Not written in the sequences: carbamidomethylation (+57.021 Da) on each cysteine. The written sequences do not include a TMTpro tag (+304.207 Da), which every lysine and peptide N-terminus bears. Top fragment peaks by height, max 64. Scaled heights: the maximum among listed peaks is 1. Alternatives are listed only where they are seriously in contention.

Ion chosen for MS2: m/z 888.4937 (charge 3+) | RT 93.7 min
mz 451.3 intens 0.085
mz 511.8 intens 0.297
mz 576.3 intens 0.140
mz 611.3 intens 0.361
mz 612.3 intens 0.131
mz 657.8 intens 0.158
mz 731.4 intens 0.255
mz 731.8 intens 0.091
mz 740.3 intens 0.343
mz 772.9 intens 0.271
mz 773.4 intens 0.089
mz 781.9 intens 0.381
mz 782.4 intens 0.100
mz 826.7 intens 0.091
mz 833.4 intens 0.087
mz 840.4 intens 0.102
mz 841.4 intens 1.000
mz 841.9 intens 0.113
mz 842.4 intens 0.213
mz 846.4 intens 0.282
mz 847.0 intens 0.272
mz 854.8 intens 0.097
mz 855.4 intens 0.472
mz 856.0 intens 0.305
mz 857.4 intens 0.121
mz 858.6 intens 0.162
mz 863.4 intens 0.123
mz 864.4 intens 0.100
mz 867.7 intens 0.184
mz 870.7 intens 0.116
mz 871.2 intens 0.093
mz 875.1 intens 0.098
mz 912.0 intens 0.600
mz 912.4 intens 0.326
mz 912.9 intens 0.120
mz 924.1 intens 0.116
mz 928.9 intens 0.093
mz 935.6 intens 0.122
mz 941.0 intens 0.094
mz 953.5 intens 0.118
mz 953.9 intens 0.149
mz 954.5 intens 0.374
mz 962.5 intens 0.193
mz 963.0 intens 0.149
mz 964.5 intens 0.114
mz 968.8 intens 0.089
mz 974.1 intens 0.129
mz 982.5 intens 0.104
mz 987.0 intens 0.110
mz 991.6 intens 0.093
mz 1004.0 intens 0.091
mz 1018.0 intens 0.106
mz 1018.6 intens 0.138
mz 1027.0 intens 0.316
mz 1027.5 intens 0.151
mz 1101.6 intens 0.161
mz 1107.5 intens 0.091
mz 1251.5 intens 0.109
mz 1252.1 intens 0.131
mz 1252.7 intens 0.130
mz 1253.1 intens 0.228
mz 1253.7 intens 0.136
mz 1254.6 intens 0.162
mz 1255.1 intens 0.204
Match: KIGDEYFTFITECK
Chance of being right: 99%
Modified residues: only the fixed ones | Monoisotopic mass: 2662.4498 Da | Precursor mass error: +3.5 ppm | Matched intensity: 50% | Backbone bonds with an ion: 10 of 13 | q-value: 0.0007 | Source protein: T-complex protein 1 subunit gamma (CCT3, G7MDZ6) | Position in protein: 354-367 | Protein's organism: Macaca mulatta | Precursor neutral mass: 2662.459 Da | Order not shown by the fragments: K1-D4
Marked peaks: 841.4 is y4 | 912.0 is b10^2+ | 855.4 is b9^2+ | 781.9 is b8^2+ | 954.5 is y5 | 611.3 is y2 | 740.3 is y3 | 1027.0 is b12^2+ | 511.8 is b4^2+ | 846.4 is b9-H2O^2+ | 772.9 is b8-H2O^2+ | 731.4 is b7^2+ | 962.5 is b11^2+ | 1101.6 is y6 | 657.8 is b6^2+ | 576.3 is b5^2+ | 612.3 is y2 M+1 | 953.5 is b11-H2O^2+ | 1107.5 is b13^2+ | 451.3 is y1

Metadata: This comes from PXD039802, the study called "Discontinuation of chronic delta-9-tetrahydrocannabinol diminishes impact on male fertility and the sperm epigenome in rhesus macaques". Sample origin: Macaca mulatta. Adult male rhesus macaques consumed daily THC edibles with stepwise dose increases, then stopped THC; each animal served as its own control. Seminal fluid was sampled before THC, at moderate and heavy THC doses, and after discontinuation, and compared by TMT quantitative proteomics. Conditions of this sample: run type: fraction series; material: seminal fluid; mixed conditions: pre-THC, moderate THC, heavy THC and post-discontinuation samples plus pooled reference. The digesting enzyme was trypsin. The spectra were recorded on Orbitrap Fusion. Expect fragment mass errors of up to 0.5 m/z.